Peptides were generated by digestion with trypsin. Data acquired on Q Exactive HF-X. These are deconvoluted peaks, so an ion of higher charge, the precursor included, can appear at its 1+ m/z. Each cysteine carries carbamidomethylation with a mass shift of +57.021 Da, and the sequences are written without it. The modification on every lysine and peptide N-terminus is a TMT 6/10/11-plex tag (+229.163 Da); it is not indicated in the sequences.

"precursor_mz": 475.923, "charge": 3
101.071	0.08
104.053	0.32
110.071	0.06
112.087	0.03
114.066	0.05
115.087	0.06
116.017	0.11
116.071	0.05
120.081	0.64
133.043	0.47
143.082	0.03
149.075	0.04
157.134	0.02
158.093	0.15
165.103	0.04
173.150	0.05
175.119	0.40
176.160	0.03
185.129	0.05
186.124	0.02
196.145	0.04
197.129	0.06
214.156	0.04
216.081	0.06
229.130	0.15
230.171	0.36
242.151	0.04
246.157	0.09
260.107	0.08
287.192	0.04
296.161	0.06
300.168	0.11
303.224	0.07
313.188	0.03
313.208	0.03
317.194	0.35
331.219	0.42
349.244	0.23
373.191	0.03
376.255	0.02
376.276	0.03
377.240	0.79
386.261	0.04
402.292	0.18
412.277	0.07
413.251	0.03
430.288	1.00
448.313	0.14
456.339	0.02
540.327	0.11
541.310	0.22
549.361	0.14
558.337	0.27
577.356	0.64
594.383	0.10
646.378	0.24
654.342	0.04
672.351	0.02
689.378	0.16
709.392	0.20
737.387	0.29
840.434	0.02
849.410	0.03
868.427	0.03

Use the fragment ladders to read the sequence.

A neutral mass of 1424.747 Da follows from the precursor at m/z 475.923 with charge 3+.

Take water plus a proton (19.018) as the start and read the y series from the C-terminus:
y1 175.119: +156.101 = R
y2 246.157: +71.038 = A
y3 317.194: +71.037 = A
y5 558.337: +241.143 = tentatively L/I + Q, order unknown
y6 689.378: +131.041 = M
y7 849.410: +160.032 = C(+57.02)
What remains between the final y ion and the whole peptide (MH+)? 576.34 = residues left unassigned

b series | from N-terminus | start H+ (1.007):
b1 331.219: +330.212 = T with the terminal +229.16
b2 430.288: +99.069 = V
b3 577.356: +147.068 = F
b4 737.387: +160.031 = C(+57.02)
b5 868.427: +131.040 = M

These singly charged ions give only part of the sequence: TVFCM[241.143]AAR.

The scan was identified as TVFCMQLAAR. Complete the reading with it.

241.143 = QL (calculated 241.143)
Total: 1424.747 Da calculated, 1424.747 Da from the precursor.

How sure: high
Fragment matches:
| m/z | ion |
|---|---|
| 101.07 | Q immonium |
| 104.05 | M immonium |
| 112.09 | R-NH3 immonium |
| 115.09 | int. AA-CO |
| 120.08 | F immonium |
| 133.04 | C(cam) immonium |
| 143.08 | int. AA |
| 157.13 | int. LA-CO |
| 158.09 | y1-NH3+ |
| 175.12 | y1+ |
| 185.13 | int. LA |
| 214.16 | int. QL-CO |
| 229.13 | y2-NH3+ |
| 230.17 | tag ion |
| 242.15 | int. QL |
| 246.16 | y2+ |
| 260.11 | int. MQ |
| 300.17 | y3-NH3+ |
| 303.22 | a1+ |
| 313.19 | int. QLA |
| 317.19 | y3+ |
| 331.22 | b1+ |
| 373.19 | int. MQL |
| 402.29 | a2+ |
| 412.28 | b2-H2O+ |
| 413.25 | y4-NH3+ |
| 430.29 | b2+ |
| 541.31 | y5-NH3+ |
| 549.36 | a3+ |
| 558.34 | y5+ |
| 577.36 | b3+ |
| 672.35 | y6-NH3+ |
| 689.38 | y6+ |
| 709.39 | a4+ |
| 737.39 | b4+ |
| 840.43 | a5+ |
| 849.41 | y7+ |
| 868.43 | b5+ |